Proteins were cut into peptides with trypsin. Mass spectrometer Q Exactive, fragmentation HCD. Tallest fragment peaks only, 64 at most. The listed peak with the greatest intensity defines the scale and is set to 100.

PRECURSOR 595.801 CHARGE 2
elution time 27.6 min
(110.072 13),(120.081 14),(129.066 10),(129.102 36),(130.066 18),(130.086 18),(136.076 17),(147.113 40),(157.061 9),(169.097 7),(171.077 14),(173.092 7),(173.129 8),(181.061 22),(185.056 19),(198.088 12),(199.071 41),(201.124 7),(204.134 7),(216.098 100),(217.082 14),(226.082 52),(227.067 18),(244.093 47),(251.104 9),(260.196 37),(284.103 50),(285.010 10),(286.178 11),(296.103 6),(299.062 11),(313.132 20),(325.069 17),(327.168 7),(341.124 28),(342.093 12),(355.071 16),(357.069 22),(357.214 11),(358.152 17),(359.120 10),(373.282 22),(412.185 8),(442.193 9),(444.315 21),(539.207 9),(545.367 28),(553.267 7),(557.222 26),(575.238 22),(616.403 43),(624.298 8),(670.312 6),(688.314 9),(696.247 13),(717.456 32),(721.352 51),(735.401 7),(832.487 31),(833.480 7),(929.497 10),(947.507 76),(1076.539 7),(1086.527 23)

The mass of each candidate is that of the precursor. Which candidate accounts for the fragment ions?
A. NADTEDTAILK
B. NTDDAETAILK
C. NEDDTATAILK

NEDDTATAILK (C). The number of matched b and y ions is 6 for A, 7 for B and 12 for C.

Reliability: 99%
Peak labels:
147.113 → y1
260.196 → y2
373.282 → y3
444.315 → y4
545.367 → y5
616.403 → y6
717.456 → y7
832.487 → y8
947.507 → y9
1076.539 → y10
244.093 → b2
359.120 → b3
129.102 → y1-H2O
130.086 → y1-NH3
929.497 → y9-H2O
226.082 → b2-H2O
227.067 → b2-NH3
342.093 → b3-NH3
216.098 → a2
173.092 → int. TA
199.071 → int. DT-H2O
217.082 → int. DT
286.178 → int. TAI
357.214 → int. ATAI